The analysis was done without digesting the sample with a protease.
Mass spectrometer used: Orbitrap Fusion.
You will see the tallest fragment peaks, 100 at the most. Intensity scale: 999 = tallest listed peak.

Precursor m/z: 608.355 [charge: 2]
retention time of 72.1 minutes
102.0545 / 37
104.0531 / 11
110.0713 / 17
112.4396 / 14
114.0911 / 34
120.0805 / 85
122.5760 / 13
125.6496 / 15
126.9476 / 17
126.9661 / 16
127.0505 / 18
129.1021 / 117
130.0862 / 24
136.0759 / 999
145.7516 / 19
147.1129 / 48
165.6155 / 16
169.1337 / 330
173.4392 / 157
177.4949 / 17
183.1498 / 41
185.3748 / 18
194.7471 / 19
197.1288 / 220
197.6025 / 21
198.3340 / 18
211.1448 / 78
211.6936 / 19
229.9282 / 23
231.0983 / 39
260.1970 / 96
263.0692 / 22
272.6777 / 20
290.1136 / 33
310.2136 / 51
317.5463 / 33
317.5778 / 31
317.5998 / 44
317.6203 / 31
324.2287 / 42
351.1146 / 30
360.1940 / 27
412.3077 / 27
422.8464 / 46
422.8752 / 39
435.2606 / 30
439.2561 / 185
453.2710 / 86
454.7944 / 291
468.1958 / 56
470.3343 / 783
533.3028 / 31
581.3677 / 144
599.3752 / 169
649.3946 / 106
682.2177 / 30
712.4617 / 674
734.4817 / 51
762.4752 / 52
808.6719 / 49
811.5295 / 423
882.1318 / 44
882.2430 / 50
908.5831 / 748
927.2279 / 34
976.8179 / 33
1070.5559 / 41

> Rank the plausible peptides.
{"GSYPVIEPLLK": "confident, 99%"}

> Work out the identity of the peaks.
- 102.05: imm. E
- 127.05: b2-H2O
- 129.10: y1-H2O
- 130.09: y1-NH3
- 136.08: imm. Y
- 147.11: y1
- 169.13: internal PV-CO
- 183.15: internal PL-CO
- 197.13: internal PV
- 211.14: internal PL
- 260.20: y2
- 290.11: b3-H2O
- 310.21: internal PVI
- 324.23: internal PLL
- 360.19: internal YPV
- 439.26: internal PVIE
- 453.27: internal IEPL
- 454.79: y8(2+)
- 470.33: y4
- 581.37: y5-H2O
- 599.38: y5
- 649.39: internal PVIEPL
- 712.46: y6
- 811.53: y7
- 908.58: y8

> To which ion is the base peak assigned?
The signal at m/z 136.0759 corresponds to imm. Y, namely the immonium ion of tyrosine.